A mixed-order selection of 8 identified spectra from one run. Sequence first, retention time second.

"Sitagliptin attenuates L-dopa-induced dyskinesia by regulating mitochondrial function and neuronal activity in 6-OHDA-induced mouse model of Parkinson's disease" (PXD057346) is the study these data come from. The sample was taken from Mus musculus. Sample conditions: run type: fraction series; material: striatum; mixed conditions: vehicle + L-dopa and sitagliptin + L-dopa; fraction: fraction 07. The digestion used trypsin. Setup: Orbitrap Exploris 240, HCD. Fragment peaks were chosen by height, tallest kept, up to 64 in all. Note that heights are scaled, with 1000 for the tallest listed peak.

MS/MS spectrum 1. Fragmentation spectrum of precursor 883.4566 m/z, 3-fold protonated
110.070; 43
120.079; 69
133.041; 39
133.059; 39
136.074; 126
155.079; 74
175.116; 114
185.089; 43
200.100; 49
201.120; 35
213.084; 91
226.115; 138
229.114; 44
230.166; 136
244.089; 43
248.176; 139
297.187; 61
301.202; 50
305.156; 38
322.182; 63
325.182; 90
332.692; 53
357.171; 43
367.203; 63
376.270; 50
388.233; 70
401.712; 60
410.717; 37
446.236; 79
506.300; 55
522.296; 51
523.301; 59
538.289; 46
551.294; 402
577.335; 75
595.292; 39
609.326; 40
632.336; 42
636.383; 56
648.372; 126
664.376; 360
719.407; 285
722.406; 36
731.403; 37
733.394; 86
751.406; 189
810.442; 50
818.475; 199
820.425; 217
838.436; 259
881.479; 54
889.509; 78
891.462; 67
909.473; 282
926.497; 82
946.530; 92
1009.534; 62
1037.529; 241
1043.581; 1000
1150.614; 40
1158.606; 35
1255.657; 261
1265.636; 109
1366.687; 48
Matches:
1. [TMT6plex]-ASYISSAQLDQPDPGAVAAAAIFR, 0.99
Marked peaks: 120.079 immonium F; 136.074 immonium Y; 155.079 int. PG; 175.116 y1+; 185.089 int. PD-CO; 200.100 int. AQ; 201.120 int. IS; 213.084 int. PD; 226.115 int. QP; 229.114 int. LD; 230.166 tag ion; 244.089 int. DQ; 301.202 b1+; 305.156 y2-NH3+; 322.182 y2+; 325.182 int. PGAV; 357.171 int. QLD; 388.233 b2+; 506.300 y4+; 522.296 y11++; 523.301 a3+; 551.294 b3+; 577.335 y5+; 636.383 a4+; 648.372 y6+; 664.376 b4+; 719.407 y7+; 733.394 b5-H2O+; 751.406 b5+; 810.442 a6+; 818.475 y8+; 820.425 b6-H2O+; 838.436 b6+; 881.479 a7+; 889.509 y9+; 891.462 b7-H2O+; 909.473 b7+; 946.530 y10+; 1009.534 a8+; 1037.529 b8+; 1043.581 y11+; 1150.614 b9+; 1158.606 y12+; 1255.657 y13+; 1265.636 b10+; 1366.687 y14-NH3+
Retention time: 101.5 min

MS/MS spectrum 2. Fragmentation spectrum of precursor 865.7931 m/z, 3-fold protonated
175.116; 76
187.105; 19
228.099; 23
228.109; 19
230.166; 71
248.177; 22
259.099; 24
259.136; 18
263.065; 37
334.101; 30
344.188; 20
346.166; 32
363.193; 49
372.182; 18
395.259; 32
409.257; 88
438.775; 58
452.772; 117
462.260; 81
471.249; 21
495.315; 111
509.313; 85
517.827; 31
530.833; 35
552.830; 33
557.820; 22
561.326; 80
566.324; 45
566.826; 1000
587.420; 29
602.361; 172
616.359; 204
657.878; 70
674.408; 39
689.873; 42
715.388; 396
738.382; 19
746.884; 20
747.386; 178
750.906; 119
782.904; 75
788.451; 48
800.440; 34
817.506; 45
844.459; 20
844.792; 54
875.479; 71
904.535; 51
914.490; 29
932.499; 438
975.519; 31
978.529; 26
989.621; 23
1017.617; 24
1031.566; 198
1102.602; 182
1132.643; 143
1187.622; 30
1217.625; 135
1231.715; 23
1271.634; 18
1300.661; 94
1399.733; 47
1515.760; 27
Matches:
1. [TMT6plex]-K[TMT6plex]TESIDVM[Oxidation]DAVGSNIVVSTR, 0.99
Marked peaks: 175.116 y1+; 187.105 int. VS; 230.166 tag ion; 259.099 int. GSN; 259.136 y2-NH3+; 263.065 int. M[Oxidation]D; 334.101 int. M[Oxidation]DA; 346.166 y3-NH3+; 363.193 y3+; 372.182 int. GSNI; 409.257 b3++; 452.772 b4++; 462.260 y4+; 509.313 b5++; 557.820 b6-H2O++; 561.326 y5+; 566.826 b6++; 587.420 b1+; 616.359 b7++; 674.408 y6+; 689.873 b8++; 738.382 b9-H2O++; 747.386 b9++; 782.904 b10++; 788.451 y7+; 817.506 b3+; 844.459 p-CH4SO+++; 844.792 p-CH4SO+++ M+1; 875.479 y8+; 904.535 b4+; 914.490 y9-H2O+; 932.499 y9+; 989.621 a5+; 1017.617 b5+; 1031.566 y10+; 1102.602 y11+; 1132.643 b6+; 1217.625 y12+; 1231.715 b7+; 1300.661 y13-CH4SO+; 1399.733 y14-CH4SO+
Retention time: 63.5 min

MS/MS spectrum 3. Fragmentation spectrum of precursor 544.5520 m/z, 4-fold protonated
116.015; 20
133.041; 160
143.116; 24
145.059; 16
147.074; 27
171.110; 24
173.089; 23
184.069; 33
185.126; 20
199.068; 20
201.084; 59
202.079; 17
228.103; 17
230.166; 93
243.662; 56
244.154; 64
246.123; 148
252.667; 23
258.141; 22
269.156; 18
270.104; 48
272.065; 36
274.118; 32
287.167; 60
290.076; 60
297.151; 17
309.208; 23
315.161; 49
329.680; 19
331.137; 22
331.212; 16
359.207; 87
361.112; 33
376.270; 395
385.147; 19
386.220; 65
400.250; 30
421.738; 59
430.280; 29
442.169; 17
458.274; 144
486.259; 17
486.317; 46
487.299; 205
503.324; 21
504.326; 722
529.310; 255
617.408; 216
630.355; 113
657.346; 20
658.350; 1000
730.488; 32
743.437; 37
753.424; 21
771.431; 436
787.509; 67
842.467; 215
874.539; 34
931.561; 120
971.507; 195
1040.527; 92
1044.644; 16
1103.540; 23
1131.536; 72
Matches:
1. [TMT6plex]-EVAELAEC[Carbamidomethyl]IGSGLIQK[TMT6plex], 0.99
Marked peaks: 133.041 immonium C(cam); 143.116 int. VA-CO; 145.059 int. GS; 171.110 int. VA; 173.089 int. AE-CO; 184.069 int. GSG-H2O; 185.126 int. LA; 201.084 int. AE; 202.079 int. GSG; 230.166 tag ion; 244.154 y2-NH3++; 246.123 int. C[Carbamidomethyl]I-CO; 252.667 y2++; 258.141 int. IGS; 272.065 int. EC[Carbamidomethyl]-H2O; 274.118 int. C[Carbamidomethyl]I; 290.076 int. EC[Carbamidomethyl]; 309.208 y3++; 315.161 int. IGSG; 331.137 int. C[Carbamidomethyl]IG; 331.212 a1+; 359.207 b1+; 361.112 int. AEC[Carbamidomethyl]; 376.270 y1+; 430.280 a2+; 458.274 b2+; 486.317 y2-H2O+; 487.299 y2-NH3+; 504.326 y2+; 529.310 b3+; 617.408 y3+; 630.355 a4+; 658.350 b4+; 730.488 y4+; 743.437 a5+; 753.424 b5-H2O+; 771.431 b5+; 787.509 y5+; 842.467 b6+; 874.539 y6+; 931.561 y7+; 971.507 b7+; 1044.644 y8+; 1103.540 a8+; 1131.536 b8+
Retention time: 103.5 min

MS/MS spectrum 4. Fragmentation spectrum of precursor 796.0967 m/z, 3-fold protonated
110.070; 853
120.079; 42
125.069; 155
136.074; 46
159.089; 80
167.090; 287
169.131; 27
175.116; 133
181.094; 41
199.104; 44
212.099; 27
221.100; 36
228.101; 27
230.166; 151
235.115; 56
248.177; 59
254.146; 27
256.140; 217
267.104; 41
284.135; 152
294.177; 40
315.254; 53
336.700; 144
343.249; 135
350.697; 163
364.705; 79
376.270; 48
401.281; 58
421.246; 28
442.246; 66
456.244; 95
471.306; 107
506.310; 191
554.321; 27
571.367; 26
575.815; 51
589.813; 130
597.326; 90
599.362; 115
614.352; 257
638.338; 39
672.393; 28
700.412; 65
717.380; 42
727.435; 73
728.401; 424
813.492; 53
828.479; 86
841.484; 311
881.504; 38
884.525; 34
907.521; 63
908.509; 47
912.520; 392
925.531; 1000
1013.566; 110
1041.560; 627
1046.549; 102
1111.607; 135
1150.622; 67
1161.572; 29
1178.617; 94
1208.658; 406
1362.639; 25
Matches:
1. [TMT6plex]-LQQELAEHPWPTLPVGSVR, 0.99
Marked peaks: 110.070 immonium H; 159.089 immonium W; 175.116 y1+; 181.094 int. PT-H2O; 199.104 int. PT; 230.166 tag ion; 235.115 int. HP; 254.146 int. PVG; 256.140 int. PW-CO; 267.104 int. EH; 284.135 int. PW; 315.254 a1+; 343.249 b1+; 471.306 b2+; 571.367 a3+; 589.813 b8++; 597.326 y6-NH3+; 599.362 b3+; 614.352 y6+; 638.338 b9++; 700.412 a4+; 727.435 y7+; 728.401 b4+; 813.492 a5+; 828.479 y8+; 841.484 b5+; 884.525 a6+; 907.521 y9-H2O+; 908.509 y9-NH3+; 912.520 b6+; 925.531 y9+; 1013.566 a7+; 1041.560 b7+; 1111.607 y10+; 1150.622 a8+; 1178.617 b8+; 1208.658 y11+
Retention time: 83.0 min

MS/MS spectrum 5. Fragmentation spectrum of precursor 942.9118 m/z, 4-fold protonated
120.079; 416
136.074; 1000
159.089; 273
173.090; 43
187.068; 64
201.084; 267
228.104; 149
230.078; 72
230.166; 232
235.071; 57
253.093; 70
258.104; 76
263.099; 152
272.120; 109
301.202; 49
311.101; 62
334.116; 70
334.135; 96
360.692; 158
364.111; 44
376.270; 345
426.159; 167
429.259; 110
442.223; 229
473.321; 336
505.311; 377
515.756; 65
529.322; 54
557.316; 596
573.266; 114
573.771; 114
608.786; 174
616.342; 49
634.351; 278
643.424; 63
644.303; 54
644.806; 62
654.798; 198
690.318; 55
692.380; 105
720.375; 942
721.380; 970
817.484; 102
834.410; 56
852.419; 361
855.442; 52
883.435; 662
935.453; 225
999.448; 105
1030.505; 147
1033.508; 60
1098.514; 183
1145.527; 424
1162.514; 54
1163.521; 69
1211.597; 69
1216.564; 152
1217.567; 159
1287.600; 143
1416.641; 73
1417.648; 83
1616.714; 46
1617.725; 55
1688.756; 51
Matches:
1. [TMT6plex]-AQQYYFDAAEAEAWM[Oxidation]SEQELYM[Oxidation]MSEEK[TMT6plex], 0.98
Marked peaks: 120.079 immonium F; 136.074 immonium Y; 159.089 immonium W; 173.090 int. AE-CO; 187.068 int. DA; 201.084 int. AE; 230.166 tag ion; 235.071 int. M[Oxidation]S; 258.104 int. EQ; 263.099 int. FD; 272.120 int. AAE; 301.202 b1+; 311.101 int. YM[Oxidation]; 334.116 int. WM[Oxidation]; 334.135 int. FDA; 364.111 int. M[Oxidation]SE; 376.270 y1+; 426.159 int. YFD; 429.259 b2+; 505.311 y2+; 529.322 a3+; 557.316 b3+; 616.342 y3-H2O+; 634.351 y3+; 692.380 a4+; 720.375 b4+; 721.380 y4+; 834.410 y5-H2O+; 852.419 y5+; 855.442 a5+; 883.435 b5+; 935.453 y6-CH4SO+; 999.448 y6+; 1030.505 b6+; 1098.514 y7-CH4SO+; 1145.527 b7+; 1162.514 y7+; 1163.521 y7+ M+1; 1211.597 y8-CH4SO+; 1216.564 b8+; 1217.567 b8+ M+1; 1287.600 b9+; 1416.641 b10+; 1417.648 b10+ M+1; 1616.714 b12+; 1617.725 b12+ M+1
Retention time: 114.1 min

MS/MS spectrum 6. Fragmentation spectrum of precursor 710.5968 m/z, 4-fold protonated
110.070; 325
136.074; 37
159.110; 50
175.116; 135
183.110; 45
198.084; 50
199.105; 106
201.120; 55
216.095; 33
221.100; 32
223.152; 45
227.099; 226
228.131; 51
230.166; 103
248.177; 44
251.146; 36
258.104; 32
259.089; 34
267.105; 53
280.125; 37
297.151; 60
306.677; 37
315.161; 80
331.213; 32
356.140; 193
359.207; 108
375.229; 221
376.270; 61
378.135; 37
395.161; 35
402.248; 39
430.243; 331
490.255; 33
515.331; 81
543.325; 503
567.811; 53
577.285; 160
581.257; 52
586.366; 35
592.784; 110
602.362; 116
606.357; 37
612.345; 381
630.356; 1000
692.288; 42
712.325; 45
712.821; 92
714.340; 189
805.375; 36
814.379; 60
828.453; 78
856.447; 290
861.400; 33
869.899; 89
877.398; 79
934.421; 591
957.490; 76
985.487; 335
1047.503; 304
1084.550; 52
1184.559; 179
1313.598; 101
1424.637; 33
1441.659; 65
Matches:
1. [TMT6plex]-EALSPEEVQSVQEHLGYHSDSLR, 0.99
Marked peaks: 110.070 immonium H; 136.074 immonium Y; 175.116 y1+; 183.110 int. LS-H2O; 198.084 int. QS-H2O; 199.105 int. PE-CO; 201.120 int. LS; 216.095 int. QS; 223.152 int. HL-CO; 227.099 int. PE; 228.131 int. VQ; 230.166 tag ion; 251.146 int. HL; 258.104 int. QE; 259.089 int. EE; 267.105 int. EH; 297.151 int. VQS-H2O; 315.161 int. VQS; 331.213 a1+; 356.140 int. PEE; 359.207 b1+; 375.229 y3+; 395.161 int. QEH; 402.248 a2+; 430.243 b2+; 490.255 y4+; 515.331 a3+; 543.325 b3+; 577.285 y5+; 592.784 y10++; 602.362 a4+; 612.345 b4-H2O+; 630.356 b4+; 712.325 y12-H2O++; 712.821 y12-NH3++; 714.340 y6+; 805.375 y14-H2O++; 814.379 y14++; 828.453 a6+; 856.447 b6+; 869.899 y15-NH3++; 877.398 y7+; 934.421 y8+; 957.490 a7+; 985.487 b7+; 1047.503 y9+; 1084.550 b8+; 1184.559 y10+; 1313.598 y11+; 1424.637 y12-NH3+; 1441.659 y12+
Retention time: 62.4 min

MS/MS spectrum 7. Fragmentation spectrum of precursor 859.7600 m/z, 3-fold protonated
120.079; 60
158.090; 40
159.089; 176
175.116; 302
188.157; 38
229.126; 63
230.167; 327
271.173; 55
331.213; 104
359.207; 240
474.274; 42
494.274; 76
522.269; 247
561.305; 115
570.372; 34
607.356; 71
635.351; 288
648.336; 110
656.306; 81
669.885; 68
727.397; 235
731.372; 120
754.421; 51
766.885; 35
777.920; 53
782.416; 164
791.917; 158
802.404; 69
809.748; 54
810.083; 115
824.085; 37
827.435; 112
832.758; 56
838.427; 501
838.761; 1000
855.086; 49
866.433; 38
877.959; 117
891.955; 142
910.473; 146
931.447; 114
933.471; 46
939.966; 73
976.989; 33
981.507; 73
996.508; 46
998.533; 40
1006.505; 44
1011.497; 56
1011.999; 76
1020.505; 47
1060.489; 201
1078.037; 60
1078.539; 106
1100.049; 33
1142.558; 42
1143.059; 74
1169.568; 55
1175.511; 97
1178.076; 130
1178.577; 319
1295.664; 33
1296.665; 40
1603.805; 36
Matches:
1. [TMT6plex]-EYLFQAK[TMT6plex]DEAEM[Oxidation]SSWLR, 0.99
Marked peaks: 120.079 immonium F; 158.090 y1-NH3+; 159.089 immonium W; 175.116 y1+; 229.126 y3-NH3++; 230.167 tag ion; 271.173 y2-NH3+; 331.213 a1+; 359.207 b1+; 474.274 y3+; 494.274 a2+; 522.269 b2+; 561.305 y4+; 607.356 a3+; 635.351 b3+; 648.336 y5+; 669.885 b7++; 727.397 b8++; 731.372 y6-CH4SO+; 754.421 a4+; 782.416 b4+; 791.917 b9++; 827.435 b10++; 838.427 p-CH4SO+++; 838.761 p-CH4SO+++ M+1; 891.955 b11++; 910.473 b5+; 931.447 y8-CH4SO+; 981.507 b6+; 1060.489 y9-CH4SO+; 1175.511 y10-CH4SO+; 1603.805 y12-CH4SO+
Retention time: 80.8 min

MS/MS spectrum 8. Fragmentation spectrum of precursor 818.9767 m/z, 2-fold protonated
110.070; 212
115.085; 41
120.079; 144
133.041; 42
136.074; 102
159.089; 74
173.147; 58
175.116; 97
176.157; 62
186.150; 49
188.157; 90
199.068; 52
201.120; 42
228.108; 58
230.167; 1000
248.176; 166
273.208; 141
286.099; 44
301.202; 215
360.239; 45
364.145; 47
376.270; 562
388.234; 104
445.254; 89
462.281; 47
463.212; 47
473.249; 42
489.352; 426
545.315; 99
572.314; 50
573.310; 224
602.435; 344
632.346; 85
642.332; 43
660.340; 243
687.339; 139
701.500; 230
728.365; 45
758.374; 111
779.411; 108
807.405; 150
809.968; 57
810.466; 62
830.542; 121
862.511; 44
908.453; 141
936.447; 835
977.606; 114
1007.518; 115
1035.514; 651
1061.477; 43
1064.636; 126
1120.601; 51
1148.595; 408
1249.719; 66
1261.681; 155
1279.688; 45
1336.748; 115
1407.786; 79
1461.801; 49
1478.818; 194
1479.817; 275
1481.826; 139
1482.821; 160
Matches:
1. [TMT6plex]-ASGQSFEVILK[TMT6plex], 0.99
Marked peaks: 120.079 immonium F; 230.167 tag ion; 273.208 a1+; 301.202 b1+; 360.239 a2+; 364.145 int. SFE; 376.270 y1+; 388.234 b2+; 445.254 b3+; 463.212 int. SFEV; 489.352 y2+; 545.315 a4+; 573.310 b4+; 602.435 y3+; 632.346 a5+; 642.332 b5-H2O+; 660.340 b5+; 701.500 y4+; 779.411 a6+; 807.405 b6+; 809.968 p-H2O++; 810.466 p-NH3++; 830.542 y5+; 908.453 a7+; 936.447 b7+; 977.606 y6+; 1007.518 a8+; 1035.514 b8+; 1064.636 y7+; 1120.601 a9+; 1148.595 b9+; 1249.719 y9+; 1261.681 b10+; 1336.748 y10+
Retention time: 71.9 min